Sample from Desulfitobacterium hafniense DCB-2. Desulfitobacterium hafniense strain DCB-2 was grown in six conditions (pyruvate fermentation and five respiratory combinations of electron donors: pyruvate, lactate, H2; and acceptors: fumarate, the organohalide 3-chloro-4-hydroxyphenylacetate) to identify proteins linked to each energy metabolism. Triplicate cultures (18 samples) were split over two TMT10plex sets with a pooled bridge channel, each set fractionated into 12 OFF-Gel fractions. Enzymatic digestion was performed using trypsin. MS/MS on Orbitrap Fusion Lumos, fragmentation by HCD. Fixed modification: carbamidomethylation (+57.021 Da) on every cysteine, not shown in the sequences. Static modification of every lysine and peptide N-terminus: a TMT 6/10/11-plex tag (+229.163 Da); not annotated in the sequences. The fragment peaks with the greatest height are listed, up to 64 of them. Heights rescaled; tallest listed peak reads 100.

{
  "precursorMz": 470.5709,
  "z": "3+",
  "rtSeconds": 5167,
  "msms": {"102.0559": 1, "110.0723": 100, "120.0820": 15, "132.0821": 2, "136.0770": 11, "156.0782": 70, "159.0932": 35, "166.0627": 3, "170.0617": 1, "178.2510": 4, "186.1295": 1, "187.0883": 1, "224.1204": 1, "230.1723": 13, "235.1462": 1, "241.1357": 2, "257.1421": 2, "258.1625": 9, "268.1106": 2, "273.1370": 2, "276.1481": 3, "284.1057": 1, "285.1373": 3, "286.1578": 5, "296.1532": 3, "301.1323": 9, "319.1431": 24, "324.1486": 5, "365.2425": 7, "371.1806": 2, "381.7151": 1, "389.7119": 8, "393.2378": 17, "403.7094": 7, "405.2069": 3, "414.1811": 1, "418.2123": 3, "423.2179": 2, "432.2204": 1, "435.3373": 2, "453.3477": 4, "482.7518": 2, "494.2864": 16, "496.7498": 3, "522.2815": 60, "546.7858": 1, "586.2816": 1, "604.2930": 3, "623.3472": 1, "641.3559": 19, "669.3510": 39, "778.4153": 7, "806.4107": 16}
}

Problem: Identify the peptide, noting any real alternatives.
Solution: YEFHWVYH
Estimated confidence: 0.99

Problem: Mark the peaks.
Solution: 110.0723 -> Imm-H, 156.0782 -> y1, 522.2815 -> b2, 669.3510 -> b3, 159.0932 -> Imm-W, 319.1431 -> y2, 641.3559 -> a3, 393.2378 -> b1, 806.4107 -> b4, 494.2864 -> a2, 120.0820 -> Imm-F, 230.1723 -> intact tag, 136.0770 -> Imm-Y, 301.1323 -> y2-H2O, 258.1625 -> int WV-CO, 403.7094 -> b4 2+, 365.2425 -> a1, 778.4153 -> a4, 324.1486 -> int HW, 286.1578 -> int WV, 296.1532 -> int HW-CO, 285.1373 -> int FH, 418.2123 -> y3, 604.2930 -> y4, 496.7498 -> b5 2+, 423.2179 -> int HWV, 257.1421 -> int FH-CO, 371.1806 -> y5 2+, 414.1811 -> int EFH, 102.0559 -> Imm-E, 586.2816 -> y4-H2O

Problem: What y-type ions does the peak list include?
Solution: y1, y2, y3, y4 and y5.

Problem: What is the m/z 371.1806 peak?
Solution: Peak at m/z 371.1806, assigned y5 2+: the last 5 residues (HWVYH), charge 2+.